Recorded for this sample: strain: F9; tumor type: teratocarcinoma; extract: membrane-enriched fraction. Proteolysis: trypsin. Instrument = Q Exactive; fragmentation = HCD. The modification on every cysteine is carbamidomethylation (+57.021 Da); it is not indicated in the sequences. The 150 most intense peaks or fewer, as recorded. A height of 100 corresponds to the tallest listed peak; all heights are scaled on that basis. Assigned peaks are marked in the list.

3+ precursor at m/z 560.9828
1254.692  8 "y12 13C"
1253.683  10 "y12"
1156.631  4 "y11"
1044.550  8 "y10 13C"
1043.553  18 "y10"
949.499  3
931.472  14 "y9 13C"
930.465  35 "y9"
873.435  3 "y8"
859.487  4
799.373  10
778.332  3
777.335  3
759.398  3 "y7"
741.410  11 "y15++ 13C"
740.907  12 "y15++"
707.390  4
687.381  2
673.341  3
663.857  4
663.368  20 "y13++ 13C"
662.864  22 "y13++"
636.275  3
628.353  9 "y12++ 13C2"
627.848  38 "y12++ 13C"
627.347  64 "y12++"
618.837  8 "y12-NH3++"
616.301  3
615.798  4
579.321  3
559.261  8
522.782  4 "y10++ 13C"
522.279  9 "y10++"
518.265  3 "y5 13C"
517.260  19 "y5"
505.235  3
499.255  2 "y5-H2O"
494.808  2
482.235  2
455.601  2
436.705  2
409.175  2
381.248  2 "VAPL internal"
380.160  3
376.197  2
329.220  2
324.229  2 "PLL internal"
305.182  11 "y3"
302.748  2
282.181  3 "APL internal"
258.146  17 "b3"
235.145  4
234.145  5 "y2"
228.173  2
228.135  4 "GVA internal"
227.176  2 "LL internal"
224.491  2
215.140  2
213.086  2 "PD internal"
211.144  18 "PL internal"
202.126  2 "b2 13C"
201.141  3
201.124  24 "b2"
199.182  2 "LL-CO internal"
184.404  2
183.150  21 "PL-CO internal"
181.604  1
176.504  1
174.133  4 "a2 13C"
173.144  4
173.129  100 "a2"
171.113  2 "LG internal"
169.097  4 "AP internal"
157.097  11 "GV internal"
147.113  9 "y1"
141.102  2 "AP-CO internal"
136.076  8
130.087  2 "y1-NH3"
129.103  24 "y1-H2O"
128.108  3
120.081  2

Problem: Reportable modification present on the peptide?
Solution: No reportable modification.

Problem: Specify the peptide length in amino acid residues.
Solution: Peptide length = 17 residues.

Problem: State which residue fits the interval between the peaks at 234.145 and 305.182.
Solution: That is a gap of 71.037, so it matches alanine (A) (residue mass 71.037).

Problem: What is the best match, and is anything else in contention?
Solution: {"SLGVAPLLGNNKPDASK": "99%"}

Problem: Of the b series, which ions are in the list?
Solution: b2 and b3.